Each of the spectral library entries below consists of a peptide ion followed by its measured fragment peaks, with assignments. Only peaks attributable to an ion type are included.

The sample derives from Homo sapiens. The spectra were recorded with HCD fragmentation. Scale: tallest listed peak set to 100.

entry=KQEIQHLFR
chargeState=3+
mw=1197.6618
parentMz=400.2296
          peak_mz RelativeIntensity               ion
          110.072                68             Imm-H
          120.081                10             Imm-F
          158.093                 6            y1-NH3
          175.120                44                y1
          230.114                 7    internal QE-CO
          239.151                 5            b2-H2O
          240.099                10   internal QE-H2O
          240.136                12            b2-NH3
          242.151                 6       internal IQ
          251.151                 9       internal HL
          258.110                13       internal QE
          286.670                36              y4++
          305.162                 9            y2-NH3
          322.189                68                y2
          342.185                14          y5-NH3++
          353.184                 8  internal QEI-H2O
          369.177                11            b3-NH3
          371.193                13      internal QEI
          374.195                 7          b6-NH3++
          386.205                 9                b3
          394.554                58  precursor-NH3+++
          407.240                 7              y6++
          435.273               100                y3
          462.759                22          y7-H2O++
          471.763                 8              y7++
          472.266                 9          y7++ M+1
          482.264                15            b4-NH3
          499.293                16                b4
          526.787                33          y8-H2O++
          527.284                64          y8-NH3++
          535.793                 7              y8++
          572.332                86                y4
          610.323                17            b5-NH3
          627.350                11                b5
          683.364                22            y5-NH3
          700.389                39                y5
          813.475                22                y6
$$$$
Confidence: 99%

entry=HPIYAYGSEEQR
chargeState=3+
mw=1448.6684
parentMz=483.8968
          peak_mz RelativeIntensity               ion
          110.072                 9             Imm-H
          136.076               100             Imm-Y
          158.092                 5            y1-NH3
          175.119                23                y1
          183.149                 7    internal PI-CO
          189.087                 3    internal SE-CO
          199.071                 3   internal SE-H2O
          211.144                 7       internal PI
          217.082                 5       internal SE
          221.093                 3       internal YG
          235.119                19                b2
          286.151                 7            y2-NH3
          303.177                31                y2
          330.193                33            b3-H2O
          344.158                 3          y6-H2O++
          348.202                 7                b3
          374.208                 6      internal PIY
          414.210                 7            y3-H2O
          432.220                26                y3
          445.245                 5     internal PIYA
          493.257                 9            b4-H2O
          511.267                12                b4
          543.253                 8            y4-H2O
          554.306                 8                a5
          561.262                19                y4
          564.294                26            b5-H2O
          582.304                35                b5
          648.297                14                y5
          687.306                14            y6-H2O
          705.316                32                y6
          727.355                 2            b6-H2O
          745.366                 3                b6
          802.390                 1                b7
          850.371                 3            y7-H2O
$$$$
Confidence: 99%

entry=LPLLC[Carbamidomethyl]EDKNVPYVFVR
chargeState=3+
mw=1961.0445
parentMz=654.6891
          peak_mz RelativeIntensity               ion
          120.081                34             Imm-F
          136.076                 8             Imm-Y
          175.118                27                y1
          183.149                40                a2
          197.128                 5       internal VP
          211.144                36                b2
          233.128                 9    internal PY-CO
          261.123                10       internal PY
          324.228                11                b3
          390.722                 7              y6++
          421.255                 7                y3
          520.324                20                y4
          683.382                19                y5
          780.439               100                y6
          879.509                 8                y7
          993.547                 8                y8
$$$$
Confidence: 99%

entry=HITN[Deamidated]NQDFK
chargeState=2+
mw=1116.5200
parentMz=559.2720
          peak_mz RelativeIntensity               ion
          110.073                60             Imm-H
          120.082                12             Imm-F
          129.103                18            y1-H2O
          130.088                 8            y1-NH3
          147.114                18                y1
          223.157               100                a2
          251.152                60                b2
          276.172                 2            y2-H2O
          294.184                46                y2
          334.188                 2            b3-H2O
          352.200                 3                b3
          409.213                 7                y3
          412.686                 2              b7++
          467.231                 8                b4
          520.246                 3            y4-NH3
          537.270                 7                y4
          550.270                 4   precursor-H2O++
          581.269                 3                b5
          651.316                21                y5
          766.341                13                y6
          824.360                35                b7
          849.378                 8            y7-H2O
          867.390                84                y7
          980.476                25                y8
$$$$
Confidence: 99%

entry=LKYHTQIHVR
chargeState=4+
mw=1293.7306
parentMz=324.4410
          peak_mz RelativeIntensity               ion
          110.072               100             Imm-H
          136.077                58             Imm-Y
          175.120                60                y1
          206.129                11              y3++
          230.115                13       internal TQ
          239.116                 5       internal HT
          257.161                 7            y2-NH3
          273.136                10    internal YH-CO
          274.188                83                y2
          301.131                95       internal YH
          318.188                 7          y5-NH3++
          394.221                 7            y3-NH3
          402.180                 9      internal YHT
          411.249                90                y3
          436.748                42          y7-H2O++
          480.261                 7     internal HTQI
          524.333                70                y4
          652.394                34                y5
          735.423                14            y6-H2O
          753.439                59                y6
$$$$
Confidence: 99%